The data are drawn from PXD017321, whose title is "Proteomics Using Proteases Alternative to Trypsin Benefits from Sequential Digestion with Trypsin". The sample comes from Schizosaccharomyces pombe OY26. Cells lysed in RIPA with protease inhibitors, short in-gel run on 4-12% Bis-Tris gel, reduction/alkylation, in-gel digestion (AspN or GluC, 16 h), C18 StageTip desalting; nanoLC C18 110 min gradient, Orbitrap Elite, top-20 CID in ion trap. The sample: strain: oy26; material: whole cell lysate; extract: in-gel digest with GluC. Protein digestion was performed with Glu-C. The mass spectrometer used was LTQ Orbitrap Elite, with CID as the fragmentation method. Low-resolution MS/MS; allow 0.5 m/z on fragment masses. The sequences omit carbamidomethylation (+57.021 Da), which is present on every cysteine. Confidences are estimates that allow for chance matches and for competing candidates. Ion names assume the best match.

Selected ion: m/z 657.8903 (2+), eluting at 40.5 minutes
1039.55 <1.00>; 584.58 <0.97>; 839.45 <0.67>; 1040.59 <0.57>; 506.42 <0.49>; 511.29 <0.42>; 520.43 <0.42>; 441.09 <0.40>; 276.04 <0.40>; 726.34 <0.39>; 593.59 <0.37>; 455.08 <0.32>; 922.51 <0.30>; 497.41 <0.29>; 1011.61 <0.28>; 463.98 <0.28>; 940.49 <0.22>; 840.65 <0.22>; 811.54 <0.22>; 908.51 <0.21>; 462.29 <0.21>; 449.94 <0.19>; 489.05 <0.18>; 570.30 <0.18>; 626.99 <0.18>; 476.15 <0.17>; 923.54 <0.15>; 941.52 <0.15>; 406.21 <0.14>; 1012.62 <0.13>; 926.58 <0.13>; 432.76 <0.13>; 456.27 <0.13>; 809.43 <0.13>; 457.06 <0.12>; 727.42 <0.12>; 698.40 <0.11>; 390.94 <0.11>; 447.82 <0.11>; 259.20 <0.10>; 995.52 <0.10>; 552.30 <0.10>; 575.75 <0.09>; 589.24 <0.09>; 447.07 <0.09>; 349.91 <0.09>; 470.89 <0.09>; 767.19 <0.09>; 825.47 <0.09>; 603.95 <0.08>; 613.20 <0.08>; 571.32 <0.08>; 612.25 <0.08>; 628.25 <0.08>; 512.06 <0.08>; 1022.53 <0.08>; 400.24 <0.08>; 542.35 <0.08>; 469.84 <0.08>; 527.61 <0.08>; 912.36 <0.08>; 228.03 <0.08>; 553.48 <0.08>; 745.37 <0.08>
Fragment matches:
- y2 +KE, 276.04
- y4 +TV, 476.15
- y5 +I, 589.24
- y7 +GV, 745.37
- b4, 441.09
- b5 +E, 570.30
- b7 +GV, 726.34
- b8 +I, 839.45
- b9 +T, 940.49
- b9 2+, 470.89
- b10 +V, 1039.55
- b10 2+, 520.43
- b11 2+ +K, 584.58
- b5-H2O, 552.30
- b9-H2O, 922.51
- b10-NH3, 1022.53
- a2, 228.03
- a5, 542.35
- a7, 698.40
- a9, 912.36
- a10, 1011.61
- b7 M+1, 727.42
- b8 M+1, 840.65
- b9-H2O M+1, 923.54
- b9 M+1, 941.52
- b10 M+1, 1040.59
First choice: RVGKEGVITVKE (99%)
Formula: C57H103N17O18 | Calculated monoisotopic mass: 1313.7667 Da | Mass error: -0.5 ppm | Protein match: Heat shock protein 60, mitochondrial (hsp60, Q09864) | Position in protein: 199-210 | Organism: Schizosaccharomyces pombe | Neutral mass: 1313.766 Da | Order taken from the database: R1-K4, G6-V7